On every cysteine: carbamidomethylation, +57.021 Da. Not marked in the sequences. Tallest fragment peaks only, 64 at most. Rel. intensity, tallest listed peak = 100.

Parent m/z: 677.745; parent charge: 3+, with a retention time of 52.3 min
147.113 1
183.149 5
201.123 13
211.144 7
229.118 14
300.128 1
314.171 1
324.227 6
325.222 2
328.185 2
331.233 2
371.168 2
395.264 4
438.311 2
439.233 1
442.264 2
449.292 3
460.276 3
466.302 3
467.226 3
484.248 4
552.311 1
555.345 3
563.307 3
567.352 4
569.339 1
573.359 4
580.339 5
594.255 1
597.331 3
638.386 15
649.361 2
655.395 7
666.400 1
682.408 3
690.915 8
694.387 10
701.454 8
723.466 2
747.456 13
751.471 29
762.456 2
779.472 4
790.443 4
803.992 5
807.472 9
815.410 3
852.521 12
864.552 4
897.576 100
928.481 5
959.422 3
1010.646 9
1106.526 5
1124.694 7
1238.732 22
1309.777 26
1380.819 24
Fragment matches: 147.113 [y1 +K], 331.233 [y3 +AI], 460.276 [y4 +E], 573.359 [y5 +I], 701.454 [y6 +K], 897.576 [y8 +PV], 449.292 [y8²⁺], 1124.694 [y10 +NI], 1238.732 [y11 +N], 1309.777 [y12 +A], 655.395 [y12²⁺], 1380.819 [y13 +A], 690.915 [y13²⁺], 747.456 [y14²⁺ +L], 803.992 [y15²⁺ +L], 852.521 [y16²⁺ +P], 229.118 [b2 +DL], 328.185 [b3 +V], 442.264 [y4-H2O], 555.345 [y5-H2O], 201.123 [a2], 183.149 [internal PL-CO], 211.144 [internal PL], 300.128 [internal ANN], 314.171 [internal IEA], 324.227 [internal PLL], 325.222 [internal PVK], 371.168 [internal AANN], 395.264 [internal PLLA], 466.302 [internal PLLAA], 567.352 [internal PVKIE], 638.386 [internal PVKIEA]
Putative peptide: DLVPLLAANNIPVKIEAIK
Confidence in the match: 99%
Modifications: none | Elemental formula: C94H163N23O26 | Intensity explained: 74% | Cleavages seen: 14 of 18 | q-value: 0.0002 | Protein: UspA domain-containing protein (PPAR00522_LOCUS14004, A0A7S0VC41) | Position in protein: 76-94 | Neutral mass: 2030.213 Da | Order not shown by the fragments: D1-L2, N10-I11, P12-V13, A17-I18

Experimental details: The sample comes from Polytomella sp. SAG 198.80. Digestion protease: trypsin. For these measurements the instrument was Q Exactive HF.